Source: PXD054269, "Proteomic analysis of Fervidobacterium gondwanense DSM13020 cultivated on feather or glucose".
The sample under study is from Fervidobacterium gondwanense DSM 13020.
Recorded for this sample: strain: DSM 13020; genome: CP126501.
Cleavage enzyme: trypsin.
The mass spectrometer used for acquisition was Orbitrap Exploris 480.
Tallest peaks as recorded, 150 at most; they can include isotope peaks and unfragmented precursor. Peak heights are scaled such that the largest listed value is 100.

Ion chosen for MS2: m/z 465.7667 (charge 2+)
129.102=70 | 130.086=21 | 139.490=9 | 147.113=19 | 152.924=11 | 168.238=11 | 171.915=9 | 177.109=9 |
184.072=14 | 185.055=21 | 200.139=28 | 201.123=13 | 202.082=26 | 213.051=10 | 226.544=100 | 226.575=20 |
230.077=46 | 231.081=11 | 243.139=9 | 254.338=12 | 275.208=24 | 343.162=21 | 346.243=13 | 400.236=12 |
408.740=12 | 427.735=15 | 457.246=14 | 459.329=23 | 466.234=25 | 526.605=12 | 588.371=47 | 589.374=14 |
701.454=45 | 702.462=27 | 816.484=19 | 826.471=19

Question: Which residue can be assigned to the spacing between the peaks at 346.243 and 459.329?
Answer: gap=113.086; residue=leucine or isoleucine (L/I); residue mass=113.084

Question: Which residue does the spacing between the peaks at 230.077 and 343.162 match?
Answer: It works out to 113.085, which fits leucine or isoleucine (L/I) (residue mass 113.084).

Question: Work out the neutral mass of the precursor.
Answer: The value is 929.519 Da, the product of (m/z − 1.00728) and 2.

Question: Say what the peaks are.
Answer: y_1 +K 147.113, y_2 +K 275.208, y_3 +A 346.243, y_4 +L 459.329, y_5 +E 588.371, y_6 +L 701.454, y_7 +D 816.484, y_7(2+) 408.740, b_2 +ND 230.077, b_3 +L 343.162, y_1-H2O 129.102, y_1-NH3 130.086, y_7-NH3(2+) 400.236, b_2-NH3 213.051, a_2 202.082, internal-AK 200.139, b_2 M+1 231.081, y_5 M+1 589.374, y_6 M+1 702.462

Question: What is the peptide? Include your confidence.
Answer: NDLELAKK [0.99]

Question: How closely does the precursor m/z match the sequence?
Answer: The calculated m/z comes out at 465.7664, for an error of +0.7 ppm.

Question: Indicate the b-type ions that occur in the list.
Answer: b2 and b3.

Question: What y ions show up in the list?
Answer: y1, y2, y3, y4, y5, y6 and y7.

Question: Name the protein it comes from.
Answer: Phosphoglycerate kinase (pgk, A0A1M7T5Y9), residues 126 to 133.